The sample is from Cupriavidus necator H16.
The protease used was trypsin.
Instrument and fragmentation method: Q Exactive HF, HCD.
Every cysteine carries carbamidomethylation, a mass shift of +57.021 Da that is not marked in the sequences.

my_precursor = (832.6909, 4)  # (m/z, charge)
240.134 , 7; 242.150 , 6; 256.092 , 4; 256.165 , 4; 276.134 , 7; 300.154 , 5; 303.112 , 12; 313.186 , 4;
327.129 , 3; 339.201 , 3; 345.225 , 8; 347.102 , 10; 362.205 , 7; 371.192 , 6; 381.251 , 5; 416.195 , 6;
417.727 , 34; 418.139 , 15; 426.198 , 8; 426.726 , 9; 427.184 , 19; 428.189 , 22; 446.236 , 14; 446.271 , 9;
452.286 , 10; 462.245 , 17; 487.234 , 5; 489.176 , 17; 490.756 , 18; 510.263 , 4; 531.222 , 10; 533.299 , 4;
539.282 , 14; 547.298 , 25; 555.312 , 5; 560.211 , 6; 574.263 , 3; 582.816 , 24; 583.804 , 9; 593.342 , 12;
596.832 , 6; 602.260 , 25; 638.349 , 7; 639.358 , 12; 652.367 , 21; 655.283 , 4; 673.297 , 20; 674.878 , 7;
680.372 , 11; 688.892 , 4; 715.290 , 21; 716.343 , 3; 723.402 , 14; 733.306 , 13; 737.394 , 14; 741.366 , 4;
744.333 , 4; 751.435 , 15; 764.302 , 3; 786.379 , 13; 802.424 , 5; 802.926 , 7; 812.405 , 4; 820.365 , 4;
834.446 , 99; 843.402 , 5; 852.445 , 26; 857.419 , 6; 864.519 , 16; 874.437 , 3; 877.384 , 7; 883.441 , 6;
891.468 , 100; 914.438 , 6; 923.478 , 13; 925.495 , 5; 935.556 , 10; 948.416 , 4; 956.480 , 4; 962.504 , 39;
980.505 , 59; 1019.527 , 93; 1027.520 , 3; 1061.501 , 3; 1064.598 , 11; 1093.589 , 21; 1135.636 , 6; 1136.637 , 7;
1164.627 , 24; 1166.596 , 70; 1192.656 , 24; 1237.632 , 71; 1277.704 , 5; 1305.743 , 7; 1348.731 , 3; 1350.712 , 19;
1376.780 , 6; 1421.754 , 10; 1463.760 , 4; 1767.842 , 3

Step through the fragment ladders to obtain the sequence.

Charge 4+ and m/z 832.6909 put the neutral mass of the precursor at 3326.734 Da.

For the y series, read from the C-terminus and start from water plus a proton (19.018):
y ion 345.225: +326.207 = a stretch that the mass alone does not identify
y ion 446.271: +101.046 = T
y ion 593.342: +147.071 = F
y ion 680.372: +87.030 = S
y ion 737.394: +57.022 = G
y ion 834.446: +97.052 = P
y ion 891.468: +57.022 = G
y ion 962.504: +71.036 = A
y ion 1019.527: +57.023 = G
y ion 1166.596: +147.069 = F
y ion 1237.632: +71.036 = A
y ion 1350.712: +113.080 = L/I
y ion 1421.754: +71.042 = A
y ion 1767.842: +346.088 = a stretch that the mass alone does not identify
Spacing between the final y ion and MH+: 1559.90 = a stretch that the mass alone does not identify

b series (read from the N-terminus; start 1.007, a proton):
b ion 381.251: +380.244 = a stretch that the mass alone does not identify
b ion 452.286: +71.035 = A
b ion 638.349: +186.063 = a gap that could be W, or A + D, or E + G
b ion 751.435: +113.086 = L/I
b ion 864.519: +113.084 = L/I
b ion 935.556: +71.037 = A
b ion 1064.598: +129.042 = E
b ion 1135.636: +71.038 = A
b ion 1192.656: +57.020 = G
b ion 1305.743: +113.087 = L/I
b ion 1376.780: +71.037 = A

Across the two ladders, b 1376.780 to the complement of y 1767.842: 184.13 = a gap that could be A + L/I

Putting the steps together: <gap 380.244>A<gap 186.063>LLAEAGLA<gap 184.13><gap 346.088>ALAFGAGPGSFT<gap 326.207>. This is not a full sequence. L = Leu or Ile.

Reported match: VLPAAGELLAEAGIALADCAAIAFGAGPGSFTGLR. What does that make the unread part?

VLPA accounts for the 380.244 gap (calc. 380.242).
GE accounts for the 186.063 gap (calc. 186.064).
LA accounts for the 184.13 gap (calc. 184.121).
DC(+57.02)A accounts for the 346.088 gap (calc. 346.095).
GLR accounts for the 326.207 gap (calc. 326.207).
Its calculated mass is 3326.733 Da, and the precursor gives 3326.734.

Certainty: confident, 99%
Fragment ions: 240.134 = int. PAA; 242.150 = int. AGI; 256.165 = int. ALA; 276.134 = int. AFG; 300.154 = int. GEL; 303.112 = int. CAA; 313.186 = int. AGIA; 345.225 = y3; 347.102 = int. ADC; 371.192 = int. AGEL; 381.251 = b4; 416.195 = int. CAAI; 417.727 = y8(2+); 418.139 = int. ADCA; 426.198 = int. PAAGE; 446.236 = y9(2+); 446.271 = y4; 452.286 = b5; 510.263 = y11(2+); 539.282 = int. PAAGEL; 583.804 = y12(2+); 593.342 = y5; 638.349 = b7; 680.372 = y6; 737.394 = y7; 751.435 = b8; 834.446 = y8; 864.519 = b9; 874.437 = y9-NH3; 891.468 = y9; 935.556 = b10; 962.504 = y10; 1019.527 = y11; 1064.598 = b11; 1135.636 = b12; 1136.637 = b12 13C; 1166.596 = y12; 1192.656 = b13; 1237.632 = y13; 1305.743 = b14; 1350.712 = y14; 1376.780 = b15; 1421.754 = y15; 1767.842 = y18